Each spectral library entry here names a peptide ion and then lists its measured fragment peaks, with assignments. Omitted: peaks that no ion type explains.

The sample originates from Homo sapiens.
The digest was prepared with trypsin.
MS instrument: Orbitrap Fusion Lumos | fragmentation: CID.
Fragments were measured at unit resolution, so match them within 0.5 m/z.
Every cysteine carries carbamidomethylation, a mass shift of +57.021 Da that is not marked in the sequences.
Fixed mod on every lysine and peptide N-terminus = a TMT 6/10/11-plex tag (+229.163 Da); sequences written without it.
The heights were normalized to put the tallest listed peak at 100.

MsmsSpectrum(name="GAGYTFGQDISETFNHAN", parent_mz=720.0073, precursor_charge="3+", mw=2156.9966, masses=np.array([455.2,555.0,564.0,578.4,602.3,603.4,620.7,663.7,667.2,679.4,680.4,703.4,826.5,827.5,832.4,902.4,919.5,1126.6]), heights=np.array([18.14,20.20,66.77,25.21,38.69,17.75,100.00,18.84,18.33,32.55,17.86,42.42,33.47,21.58,22.21,21.64,62.95,28.67]), label=["y4","b9-H2O(2+)","b9(2+)","b4","y5","y5+i","b10(2+)","b11(2+)","y12(2+)","b5","b5+i","y6","b6","b6+i","y7","y8-NH3","y8","b9"])
Assignment confidence: 99%

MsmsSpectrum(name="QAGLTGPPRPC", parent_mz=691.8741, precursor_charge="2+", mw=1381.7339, masses=np.array([276.2,330.3,358.3,429.4,486.4,554.4,571.5,599.5,603.0,626.4,682.8,683.4,700.5,757.6,784.5,954.6,1025.6,1090.7]), heights=np.array([17.52,16.88,49.54,24.45,25.68,100.00,15.00,46.00,22.63,35.52,79.10,56.98,23.05,55.37,42.72,60.35,93.12,29.52]), label=["y2","a1","b1","b2","b3","b9(2+)","a4","b4","b10(2+)","y5","precursor-H2O(2+)","y6","b5","b6","y7","y9","y10","b9-NH3"])
Assignment confidence: 99%